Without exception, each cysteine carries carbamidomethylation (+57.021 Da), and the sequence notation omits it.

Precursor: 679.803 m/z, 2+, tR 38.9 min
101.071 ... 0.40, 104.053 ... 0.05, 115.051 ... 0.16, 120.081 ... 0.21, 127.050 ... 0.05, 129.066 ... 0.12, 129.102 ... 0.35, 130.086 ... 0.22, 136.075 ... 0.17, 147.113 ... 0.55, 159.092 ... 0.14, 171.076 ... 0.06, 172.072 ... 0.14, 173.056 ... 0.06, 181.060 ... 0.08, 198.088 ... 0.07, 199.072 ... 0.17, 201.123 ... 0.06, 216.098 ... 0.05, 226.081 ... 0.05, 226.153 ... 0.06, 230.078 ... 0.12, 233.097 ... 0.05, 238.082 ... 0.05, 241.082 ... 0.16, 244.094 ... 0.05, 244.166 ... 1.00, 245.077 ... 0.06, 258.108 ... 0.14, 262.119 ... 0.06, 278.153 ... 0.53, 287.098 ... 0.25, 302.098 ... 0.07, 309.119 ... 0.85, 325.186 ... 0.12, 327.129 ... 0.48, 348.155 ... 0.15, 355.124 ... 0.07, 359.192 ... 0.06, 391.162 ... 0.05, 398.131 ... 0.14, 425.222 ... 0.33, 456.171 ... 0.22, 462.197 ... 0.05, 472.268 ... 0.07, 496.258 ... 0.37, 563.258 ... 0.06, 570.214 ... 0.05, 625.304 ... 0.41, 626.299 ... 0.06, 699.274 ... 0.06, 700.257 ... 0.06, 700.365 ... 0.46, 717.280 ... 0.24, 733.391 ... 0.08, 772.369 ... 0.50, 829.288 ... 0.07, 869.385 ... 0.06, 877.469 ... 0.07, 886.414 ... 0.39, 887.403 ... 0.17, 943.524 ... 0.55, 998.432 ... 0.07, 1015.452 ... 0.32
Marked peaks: 101.071 a1, 104.053 Imm-M, 120.081 Imm-F, 129.102 y1-H2O, 130.086 y1-NH3, 147.113 y1, 198.088 b2-H2O, 199.072 b2-NH3, 216.098 b2, 226.081 int. EN-H2O, 244.094 int. EN, 258.108 int. QE, 262.119 int. NF, 278.153 y2, 327.129 b3-NH3, 348.155 int. FEA, 391.162 int. ENF, 425.222 y3, 456.171 b4-NH3, 462.197 int. NFEA, 496.258 y4, 563.258 y9-H2O²⁺, 570.214 b5-NH3, 625.304 y5, 717.280 b6-NH3, 772.369 y6, 869.385 y7-NH3, 886.414 y7, 998.432 y8-NH3, 1015.452 y8
Candidate sequences:
* QSQENFEAFMK (confident)
Molecular formula: C59H87N15O20S
Explained intensity: 54%
Bonds covered: 9 of 10
Protein: Fatty acid-binding protein, liver (FABP1, P07148)
Position in protein: 10-20
Measured neutral mass: 1357.591 Da
Order taken from the database: Q1-S2

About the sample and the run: The sample was taken from Homo sapiens. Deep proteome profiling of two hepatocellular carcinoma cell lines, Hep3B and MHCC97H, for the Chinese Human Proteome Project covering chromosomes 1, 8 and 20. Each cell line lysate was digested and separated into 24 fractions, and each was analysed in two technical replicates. Recorded for this sample: run type: fraction series; strain: Hep3B; material: cells; health: hepatocellular carcinoma; method: Q Exactive, data-dependent LC-MS/MS; fraction: fraction 1. Note that fragmentation was by HCD.